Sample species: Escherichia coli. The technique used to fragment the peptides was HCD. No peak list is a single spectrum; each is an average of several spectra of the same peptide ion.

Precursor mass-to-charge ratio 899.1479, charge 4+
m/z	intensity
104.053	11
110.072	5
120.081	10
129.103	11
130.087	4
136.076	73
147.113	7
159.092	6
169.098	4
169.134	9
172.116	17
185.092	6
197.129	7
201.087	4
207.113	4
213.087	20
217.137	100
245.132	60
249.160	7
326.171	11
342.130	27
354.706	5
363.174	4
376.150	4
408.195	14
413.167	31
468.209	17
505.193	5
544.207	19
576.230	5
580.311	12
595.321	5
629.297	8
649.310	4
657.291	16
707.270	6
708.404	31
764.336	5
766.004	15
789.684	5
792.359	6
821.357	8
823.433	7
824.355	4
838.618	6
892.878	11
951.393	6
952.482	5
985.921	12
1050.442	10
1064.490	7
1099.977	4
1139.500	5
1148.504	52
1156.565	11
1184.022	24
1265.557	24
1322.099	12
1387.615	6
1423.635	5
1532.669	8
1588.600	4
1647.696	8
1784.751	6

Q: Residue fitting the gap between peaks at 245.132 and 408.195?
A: The gap equals 163.063 and corresponds to tyrosine (Y), which has a residue mass of 163.063.

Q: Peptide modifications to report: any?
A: Modified: yes (carbamidomethylation on C18).

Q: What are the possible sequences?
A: MIYPDEAMLYAPVEWHDC[Carbamidomethyl]SEGFEDIRYEK (prob. 99%)

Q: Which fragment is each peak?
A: 104.053 = immonium M | 110.072 = immonium H | 120.081 = immonium F | 129.103 = y1-H2O | 130.087 = y1-NH3 | 136.076 = immonium Y | 147.113 = y1 | 159.092 = immonium W | 169.098 = internal AP | 169.134 = internal PV-CO | 185.092 = internal PD-CO | 197.129 = internal PV | 201.087 = internal EA | 213.087 = internal PD | 217.137 = a2 | 245.132 = b2 | 326.171 = internal PVE | 342.130 = internal PDE | 354.706 = y5^2 | 376.150 = internal YPD | 408.195 = b3 | 413.167 = internal PDEA | 505.193 = internal YPDE | 544.207 = internal PDEAM | 595.321 = y4 | 649.310 = internal PVEWH | 657.291 = internal PDEAML | 708.404 = y5 | 764.336 = internal PVEWHD | 766.004 = y18^3 | 789.684 = y19^3 | 823.433 = y6 | 824.355 = y13^2 | 892.878 = y14^2 | 951.393 = b8 | 952.482 = y7 | 985.921 = y15^2 | 1050.442 = y16^2 | 1064.490 = b9 | 1099.977 = y17^2 | 1148.504 = y18^2 | 1156.565 = y9 | 1184.022 = y19^2 | 1265.557 = y20^2 | 1322.099 = y21^2 | 1387.615 = y22^2 | 1532.669 = y12 | 1647.696 = y13 | 1784.751 = y14